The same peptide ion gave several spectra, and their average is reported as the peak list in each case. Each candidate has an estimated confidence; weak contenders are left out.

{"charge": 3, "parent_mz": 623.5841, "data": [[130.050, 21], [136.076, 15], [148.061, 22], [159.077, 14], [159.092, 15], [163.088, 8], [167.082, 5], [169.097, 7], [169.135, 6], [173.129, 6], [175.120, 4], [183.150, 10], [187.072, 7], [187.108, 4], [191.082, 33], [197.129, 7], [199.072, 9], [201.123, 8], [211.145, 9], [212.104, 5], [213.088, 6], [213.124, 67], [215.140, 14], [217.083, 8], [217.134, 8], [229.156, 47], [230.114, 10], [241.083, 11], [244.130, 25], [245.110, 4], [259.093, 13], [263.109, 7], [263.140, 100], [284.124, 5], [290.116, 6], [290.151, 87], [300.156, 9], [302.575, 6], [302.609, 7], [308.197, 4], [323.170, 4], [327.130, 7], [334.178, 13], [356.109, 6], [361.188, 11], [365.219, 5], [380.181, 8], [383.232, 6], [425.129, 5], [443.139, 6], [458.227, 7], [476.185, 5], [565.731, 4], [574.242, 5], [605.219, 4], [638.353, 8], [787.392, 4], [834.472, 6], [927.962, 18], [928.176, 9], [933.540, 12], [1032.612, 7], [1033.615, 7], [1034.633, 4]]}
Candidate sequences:
- DAISAMWDELEEDSEE	0.90
Modifications: none; Elemental formula: C77H113N17O35S; Theoretical neutral mass: 1867.7306 Da; Explained intensity: 13%; Bonds covered: 4 of 15; Order not fixed by the main ion series: D1-A2, S4-A5, M6-E15
Matched peaks: y1-H2O at 130.050, y1 at 148.061, a2 at 159.077, imm W at 159.092, b2 at 187.072, y2-H2O at 259.093, b3 at 300.156, b5 at 458.227

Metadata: Sample organism: Escherichia coli. Fragmentation mode: HCD.